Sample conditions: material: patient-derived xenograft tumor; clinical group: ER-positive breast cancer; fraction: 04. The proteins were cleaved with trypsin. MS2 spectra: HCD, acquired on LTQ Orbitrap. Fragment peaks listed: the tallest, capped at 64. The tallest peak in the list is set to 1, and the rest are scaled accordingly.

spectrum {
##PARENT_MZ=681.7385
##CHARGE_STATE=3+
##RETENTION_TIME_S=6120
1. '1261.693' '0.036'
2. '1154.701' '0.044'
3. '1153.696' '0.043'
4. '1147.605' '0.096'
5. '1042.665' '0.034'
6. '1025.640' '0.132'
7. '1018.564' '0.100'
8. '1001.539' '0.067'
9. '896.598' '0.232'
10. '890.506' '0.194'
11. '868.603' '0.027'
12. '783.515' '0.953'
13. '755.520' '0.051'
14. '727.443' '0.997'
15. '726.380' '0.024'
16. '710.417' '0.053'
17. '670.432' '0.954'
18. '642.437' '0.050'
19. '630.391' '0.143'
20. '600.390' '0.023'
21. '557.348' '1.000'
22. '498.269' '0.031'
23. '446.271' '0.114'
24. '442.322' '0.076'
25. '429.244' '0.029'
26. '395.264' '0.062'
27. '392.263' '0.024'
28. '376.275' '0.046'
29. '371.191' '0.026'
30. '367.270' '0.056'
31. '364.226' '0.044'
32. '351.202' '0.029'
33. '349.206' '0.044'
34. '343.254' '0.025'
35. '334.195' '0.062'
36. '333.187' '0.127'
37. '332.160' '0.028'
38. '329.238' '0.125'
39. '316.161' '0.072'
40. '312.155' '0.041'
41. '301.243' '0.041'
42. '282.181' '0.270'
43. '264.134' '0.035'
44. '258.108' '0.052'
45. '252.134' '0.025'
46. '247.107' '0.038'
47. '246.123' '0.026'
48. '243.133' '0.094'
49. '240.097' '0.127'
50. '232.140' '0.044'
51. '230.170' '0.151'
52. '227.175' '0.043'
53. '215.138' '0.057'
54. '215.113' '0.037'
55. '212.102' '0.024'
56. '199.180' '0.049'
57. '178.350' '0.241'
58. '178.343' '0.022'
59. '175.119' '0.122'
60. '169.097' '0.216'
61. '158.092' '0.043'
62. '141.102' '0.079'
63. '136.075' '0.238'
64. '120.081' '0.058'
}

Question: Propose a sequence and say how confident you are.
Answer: [TMT6plex]-VLDILLEQYPALITGR (confidence 99%)

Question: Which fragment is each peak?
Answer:
136.075  imm. Y
141.102  int. PA-CO
158.092  y(1)-NH3
169.097  int. PA
175.119  y(1)
199.180  int. IL-CO
215.113  y(2)-NH3
215.138  int. IT
227.175  int. IL
230.170  intact tag
232.140  y(2)
240.097  int. EQ-H2O
243.133  int. LE
258.108  int. EQ
282.181  int. PAL
301.243  a(1)
316.161  y(3)-NH3
329.238  b(1)
332.160  int. YPA
333.187  y(3)
364.226  y(7)^2
371.191  int. LEQ
395.264  int. PALI
429.244  y(4)-NH3
442.322  b(2)
446.271  y(4)
557.348  b(3)
630.391  y(6)
642.437  a(4)
670.432  b(4)
710.417  y(7)-NH3
727.443  y(7)
755.520  a(5)
783.515  b(5)
868.603  a(6)
890.506  y(8)
896.598  b(6)
1001.539  y(9)-NH3
1018.564  y(9)
1025.640  b(7)
1147.605  y(10)
1153.696  b(8)
1154.701  b(8) isotope

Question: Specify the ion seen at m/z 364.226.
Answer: It is y(7)^2 at m/z 364.226: the last 7 residues (PALITGR), charge 2+.